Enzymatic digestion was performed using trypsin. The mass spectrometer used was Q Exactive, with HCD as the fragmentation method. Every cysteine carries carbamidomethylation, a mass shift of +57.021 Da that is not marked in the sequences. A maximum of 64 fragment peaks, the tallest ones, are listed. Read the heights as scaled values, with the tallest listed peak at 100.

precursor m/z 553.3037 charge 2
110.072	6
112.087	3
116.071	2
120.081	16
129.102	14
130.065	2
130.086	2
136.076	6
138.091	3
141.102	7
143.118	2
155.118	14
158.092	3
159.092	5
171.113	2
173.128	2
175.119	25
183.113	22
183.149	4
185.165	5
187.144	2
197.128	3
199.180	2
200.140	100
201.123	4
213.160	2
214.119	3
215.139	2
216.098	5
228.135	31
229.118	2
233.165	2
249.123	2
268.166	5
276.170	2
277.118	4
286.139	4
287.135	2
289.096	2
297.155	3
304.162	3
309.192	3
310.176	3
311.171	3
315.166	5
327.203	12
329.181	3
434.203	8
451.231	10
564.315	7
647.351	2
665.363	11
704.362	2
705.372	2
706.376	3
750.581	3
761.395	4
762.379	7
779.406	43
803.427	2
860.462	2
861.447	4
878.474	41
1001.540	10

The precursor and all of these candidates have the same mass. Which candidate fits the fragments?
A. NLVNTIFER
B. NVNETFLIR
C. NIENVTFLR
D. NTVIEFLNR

A; NLVNTIFER. b and y ion matches: 9 for A, 2 for B, 3 for C and 4 for D.

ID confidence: 99%
Explained peaks: {"112.087": "imm R-NH3", "120.081": "imm F", "158.092": "y1-NH3", "175.119": "y1", "185.165": "int LV-CO", "187.144": "int TI-CO", "197.128": "int TI-H2O", "200.140": "a2", "213.160": "int LV", "214.119": "int VN", "215.139": "int TI", "216.098": "int NT", "228.135": "b2", "249.123": "int FE-CO", "277.118": "int FE", "287.135": "y2-NH3", "297.155": "int VNT-H2O", "304.162": "y2", "309.192": "b3-H2O", "310.176": "b3-NH3", "311.171": "int NTI-H2O", "315.166": "int VNT", "327.203": "b3", "329.181": "int NTI", "434.203": "y3-NH3", "451.231": "y3", "564.315": "y4", "647.351": "y5-H2O", "665.363": "y5", "761.395": "y6-H2O", "762.379": "y6-NH3", "779.406": "y6", "860.462": "y7-H2O", "861.447": "y7-NH3", "878.474": "y7"}